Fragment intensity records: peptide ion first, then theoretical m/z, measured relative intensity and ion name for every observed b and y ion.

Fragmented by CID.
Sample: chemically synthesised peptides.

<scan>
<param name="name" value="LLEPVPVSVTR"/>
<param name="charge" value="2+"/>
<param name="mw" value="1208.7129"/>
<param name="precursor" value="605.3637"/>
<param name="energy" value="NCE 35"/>
<masses>175.119 227.175 276.167 281.171 329.698 356.218 375.235 379.232 427.758 453.271 462.267 492.280 548.822 552.339 561.336 649.392 658.388 748.460 757.457 835.492 854.509 934.561 983.552 1035.609 1096.636</masses>
<heights>0.55 20.73 2.99 0.44 9.11 24.65 2.27 1.29 8.78 0.65 7.42 36.52 1.86 12.02 2.60 1.64 25.68 1.49 1.46 1.06 100.00 1.45 19.34 0.49 0.24</heights>
<assignment>"y1" "b2" "y2" "y5++" "y6++" "b3" "y3" "y7++" "y8++" "b4" "y4" "y9++" "y10++" "b5" "y5" "b6" "y6" "b7" "y7" "b8" "y8" "b9" "y9" "b10" "y10"</assignment>
</scan>

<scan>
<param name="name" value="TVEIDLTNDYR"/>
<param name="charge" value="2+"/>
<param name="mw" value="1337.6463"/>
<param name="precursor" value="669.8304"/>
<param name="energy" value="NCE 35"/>
<masses>201.123 330.166 338.182 391.196 443.250 448.709 453.209 505.251 558.277 567.252 569.772 619.307 668.300 772.409 781.384 886.452 896.411 1001.479 1009.495 1138.537 1164.542 1237.606</masses>
<heights>11.66 21.90 47.75 3.05 37.28 9.99 17.63 13.89 28.15 43.75 55.42 20.91 1.13 11.49 36.06 7.62 100.00 13.20 40.77 70.46 5.46 1.13</heights>
<assignment>"b2" "b3" "y2" "y6++" "b4" "y7++" "y3" "y8++" "b5" "y4" "y9++" "y10++" "y5" "b7" "y6" "b8" "y7" "b9" "y8" "y9" "b10" "y10"</assignment>
</scan>

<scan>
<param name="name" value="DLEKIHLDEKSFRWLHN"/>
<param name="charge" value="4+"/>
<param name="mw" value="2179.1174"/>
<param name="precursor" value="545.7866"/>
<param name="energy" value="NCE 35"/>
<masses>192.106 229.118 242.466 246.138 270.120 283.832 285.145 300.174 322.175 358.161 363.196 363.198 365.189 368.703 383.204 406.212 425.245 436.730 444.555 480.246 482.249 482.759 485.921 486.256 527.936 565.630 569.283 599.340 608.329 608.815 611.327 637.676 654.843 666.328 722.870 725.384 728.378 736.399 791.400 806.428 847.942 849.483 872.453 899.468 911.989 956.010 959.485 964.510 976.510 1087.580 1093.552 1216.622 1331.649</masses>
<heights>0.28 17.13 1.11 1.06 7.32 1.97 1.63 1.35 0.15 5.61 1.20 1.20 0.80 15.21 2.69 15.20 10.82 2.87 9.11 21.91 25.37 55.91 6.48 6.48 53.61 25.90 3.71 12.10 100.00 100.00 7.65 19.81 7.03 62.30 28.78 10.54 1.49 32.69 24.80 1.59 23.17 9.83 1.90 1.36 3.82 7.16 12.02 8.05 0.35 0.23 0.71 0.38 0.24</heights>
<assignment>"y3++" "b2" "y5+++" "b6+++" "y2" "b7+++" "y4++" "b5++" "b8+++" "b3" "y5++" "y8+++" "b9+++" "b6++" "y3" "y9+++" "b7++" "y6++" "y10+++" "y7++" "y11+++" "b8++" "b12+++" "b4" "y12+++" "y13+++" "y4" "b5" "y14+++" "y9++" "b10++" "b15+++" "b11++" "y10++" "y11++" "y5" "b12++" "b6" "y12++" "b13++" "y13++" "b7" "y6" "b14++" "y14++" "b15++" "y7" "b8" "y15++" "y8" "b9" "y9" "y10"</assignment>
</scan>

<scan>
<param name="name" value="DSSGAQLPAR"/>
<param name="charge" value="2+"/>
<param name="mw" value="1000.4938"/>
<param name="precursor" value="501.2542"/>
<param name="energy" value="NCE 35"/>
<masses>175.119 203.066 246.156 290.098 292.679 328.198 343.209 347.120 356.709 400.225 418.157 443.741 456.293 546.215 584.352 655.389 659.299 712.410 756.352 799.442 827.389</masses>
<heights>5.82 5.59 2.39 2.62 3.42 1.50 100.00 3.86 1.34 60.64 30.59 4.79 53.47 24.57 65.92 15.39 59.77 32.91 2.07 19.45 3.12</heights>
<assignment>"y1" "b2" "y2" "b3" "y5++" "y6++" "y3" "b4" "y7++" "y8++" "b5" "y9++" "y4" "b6" "y5" "y6" "b7" "y7" "b8" "y8" "b9"</assignment>
</scan>

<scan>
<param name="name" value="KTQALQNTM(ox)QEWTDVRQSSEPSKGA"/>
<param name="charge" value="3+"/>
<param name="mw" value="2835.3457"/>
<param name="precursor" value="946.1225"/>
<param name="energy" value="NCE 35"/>
<masses>275.171 338.169 358.208 362.203 429.246 443.243 459.256 523.765 542.330 573.299 588.299 630.813 645.311 670.388 675.331 681.336 738.351 762.363 774.376 784.431 788.875 838.897 846.388 885.479 890.421 976.444 1026.968 1032.514 1046.522 1081.518 1083.990 1125.034 1145.591 1148.019 1160.573 1189.556 1238.082 1260.618 1281.598 1289.615 1304.109 1345.646 1354.633 1361.666 1374.156 1475.695 1547.745 1576.742 1676.787 1691.769 1790.838 1804.846</masses>
<heights>6.31 1.63 2.62 6.70 6.96 2.52 79.59 2.05 11.58 54.20 10.61 8.29 13.16 5.81 14.83 2.37 7.23 12.68 8.06 7.64 7.89 13.15 11.79 7.17 22.97 6.96 5.20 3.06 31.03 6.51 18.64 1.43 68.85 11.54 4.07 100.00 3.99 16.99 7.05 8.68 12.90 7.41 18.92 2.41 0.78 1.44 0.51 4.27 0.93 9.17 0.79 0.47</heights>
<assignment>"y3" "y7++" "b3" "y4" "b4" "b8++" "y5" "y10++" "b5" "y11++" "y6" "y12++" "b11++" "b6" "y7" "y13++" "b12++" "y8" "y14++" "b7" "b13++" "y15++" "b14++" "b8" "y9" "y17++" "y18++" "b9" "y10" "b18++" "y19++" "b19++" "y11" "y20++" "b10" "b20++" "b21++" "y12" "b22++" "b11" "y23++" "b23++" "y24++" "y13" "b24++" "b12" "y14" "b13" "y15" "b14" "b15" "y16"</assignment>
</scan>

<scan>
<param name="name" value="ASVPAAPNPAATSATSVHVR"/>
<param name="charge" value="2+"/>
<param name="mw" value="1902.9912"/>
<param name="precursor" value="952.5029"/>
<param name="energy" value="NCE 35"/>
<masses>274.187 355.198 411.246 426.235 497.272 510.315 514.778 550.296 594.325 597.347 598.823 655.844 698.394 704.371 708.367 739.889 769.432 775.408 805.420 815.913 823.934 856.464 865.447 873.468 876.457 957.511 1028.548 1048.542 1099.585 1135.574 1196.638 1206.611 1307.659 1310.681 1394.691 1407.734 1478.771 1493.759 1549.808 1630.818 1646.861 1729.887</masses>
<heights>0.50 0.13 3.34 0.66 1.77 1.13 0.48 0.66 0.47 2.57 3.81 0.95 3.63 12.43 0.96 9.83 2.61 1.22 1.11 2.78 100.00 5.62 1.20 6.98 1.21 5.21 5.18 0.53 0.99 0.31 11.52 0.52 0.65 1.54 0.09 41.55 3.28 1.11 1.05 1.42 2.28 2.02</heights>
<assignment>"y2" "b4" "y3" "b5" "b6" "y4" "y10++" "y11++" "b7" "y5" "y12++" "y13++" "y6" "y14++" "b8" "y15++" "y7" "y16++" "b9" "b18++" "y17++" "y8" "b19++" "y18++" "b10" "y9" "y10" "b12" "y11" "b13" "y12" "b14" "b15" "y13" "b16" "y14" "y15" "b17" "y16" "b18" "y17" "b19"</assignment>
</scan>

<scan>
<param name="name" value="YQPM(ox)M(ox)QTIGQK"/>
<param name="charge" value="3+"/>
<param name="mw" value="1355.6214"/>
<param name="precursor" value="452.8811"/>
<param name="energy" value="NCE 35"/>
<masses>138.089 147.113 223.142 273.666 275.171 292.129 332.193 337.695 389.182 411.213 445.277 484.731 533.257 536.217 546.325 597.286 674.383 683.253 811.311 821.419 912.359</masses>
<heights>0.30 1.50 0.11 0.26 19.75 100.00 2.64 0.92 3.36 7.89 4.20 0.44 7.35 9.68 1.33 2.53 0.02 0.77 0.49 1.08 0.31</heights>
<assignment>"y2++" "y1" "y4++" "y5++" "y2" "b2" "y3" "y6++" "b3" "y7++" "y4" "y8++" "y9++" "b4" "y5" "y10++" "y6" "b5" "b6" "y7" "b7"</assignment>
</scan>

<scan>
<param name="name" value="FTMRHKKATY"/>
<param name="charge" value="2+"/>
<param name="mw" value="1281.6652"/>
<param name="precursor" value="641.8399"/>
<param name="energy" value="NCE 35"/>
<masses>182.081 249.123 283.129 337.166 354.166 401.213 452.262 465.261 482.261 500.779 517.782 536.265 551.303 568.306 610.356 673.324 747.415 801.419 929.514 1000.551 1034.556 1135.604</masses>
<heights>0.79 2.21 5.90 1.25 1.61 8.61 3.58 34.28 34.62 43.58 4.75 13.06 100.00 1.53 22.52 14.53 5.79 43.02 20.35 2.32 1.04 1.02</heights>
<assignment>"y1" "b2" "y2" "b5++" "y3" "b6++" "y7++" "b7++" "y4" "b8++" "y8++" "b4" "b9++" "y9++" "y5" "b5" "y6" "b6" "b7" "b8" "y8" "y9"</assignment>
</scan>

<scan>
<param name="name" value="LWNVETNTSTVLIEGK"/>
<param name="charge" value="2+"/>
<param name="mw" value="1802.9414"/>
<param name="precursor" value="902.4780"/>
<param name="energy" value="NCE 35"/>
<masses>300.171 333.177 414.214 446.261 474.274 513.282 531.295 559.345 581.819 642.325 646.341 658.413 695.875 752.896 759.461 845.936 846.493 857.415 947.541 958.463 1045.495 1061.584 1146.543 1162.631 1245.611 1291.674 1358.695 1390.742 1471.779 1504.785 1600.822 1657.843</masses>
<heights>8.08 24.15 16.63 17.64 1.03 20.06 1.47 36.91 0.34 17.14 1.28 15.71 4.39 9.41 13.60 12.98 30.62 9.76 22.47 10.40 4.79 33.35 3.64 64.26 12.82 100.00 14.39 20.69 29.76 32.91 12.19 2.87</heights>
<assignment>"b2" "y3" "b3" "y4" "y9++" "b4" "y10++" "y5" "y11++" "b5" "y12++" "y6" "y13++" "y14++" "y7" "y15++" "y8" "b7" "y9" "b8" "b9" "y10" "b10" "y11" "b11" "y12" "b12" "y13" "b13" "y14" "b14" "b15"</assignment>
</scan>